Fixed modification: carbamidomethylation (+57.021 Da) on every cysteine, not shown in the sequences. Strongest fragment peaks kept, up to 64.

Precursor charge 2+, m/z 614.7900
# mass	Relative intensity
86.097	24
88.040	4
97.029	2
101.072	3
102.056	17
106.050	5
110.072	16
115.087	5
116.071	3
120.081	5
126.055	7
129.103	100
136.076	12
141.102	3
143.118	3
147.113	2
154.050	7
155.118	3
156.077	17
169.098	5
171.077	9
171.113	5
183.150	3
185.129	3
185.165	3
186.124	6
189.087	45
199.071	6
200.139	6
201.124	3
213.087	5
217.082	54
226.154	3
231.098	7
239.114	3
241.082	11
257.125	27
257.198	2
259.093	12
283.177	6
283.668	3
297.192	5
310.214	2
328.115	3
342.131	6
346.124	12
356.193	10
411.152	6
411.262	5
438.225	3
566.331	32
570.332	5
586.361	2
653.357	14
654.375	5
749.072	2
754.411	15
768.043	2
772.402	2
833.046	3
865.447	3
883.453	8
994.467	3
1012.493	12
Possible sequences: {"SEEETSPLVTH": "almost certain"}
Modifications: none; Calculated monoisotopic mass: 1227.5619 Da; Organism: Homo sapiens
Ion assignments: 86.10 (imm L/I), 102.06 (imm E), 110.07 (imm H), 156.08 (y1+), 189.09 (a2+), 199.07 (b2-H2O+), 201.12 (internal VT), 213.09 (internal ET-H2O), 217.08 (b2+), 231.10 (internal ET), 239.11 (y2-H2O+), 241.08 (internal EE-H2O), 257.13 (y2+), 259.09 (internal EE), 283.67 (y5++), 310.21 (internal PLV), 328.12 (b3-H2O+), 346.12 (b3+), 356.19 (y3+), 411.26 (internal PLVT), 566.33 (y5+), 653.36 (y6+), 754.41 (y7+), 865.45 (y8-H2O+), 883.45 (y8+), 1012.49 (y9+)

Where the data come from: The sample material stems from Homo sapiens. Experimental condition: material: glioblastoma cell line cells. How were the ions fragmented? By HCD.